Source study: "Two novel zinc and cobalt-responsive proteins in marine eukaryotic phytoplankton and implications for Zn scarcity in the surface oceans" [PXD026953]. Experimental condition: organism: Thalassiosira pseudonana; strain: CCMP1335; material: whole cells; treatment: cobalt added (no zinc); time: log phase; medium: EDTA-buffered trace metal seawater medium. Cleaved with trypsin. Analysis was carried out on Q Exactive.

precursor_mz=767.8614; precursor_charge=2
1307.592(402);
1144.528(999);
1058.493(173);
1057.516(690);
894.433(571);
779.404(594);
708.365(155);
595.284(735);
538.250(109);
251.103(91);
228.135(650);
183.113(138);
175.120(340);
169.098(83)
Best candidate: GAVYSYDAIGSFER
Assignment confidence: high
Not ruled out: none in contention
Modified residues: none
Calculated mass: 1533.7100 Da
Cleavages seen: 7 of 13
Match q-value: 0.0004
Labelled peaks:
- y1, 175.120
- b3, 228.135
- int YS, 251.103
- y5, 595.284
- y6, 708.365
- y7, 779.404
- y8, 894.433
- y10, 1144.528
- y11, 1307.592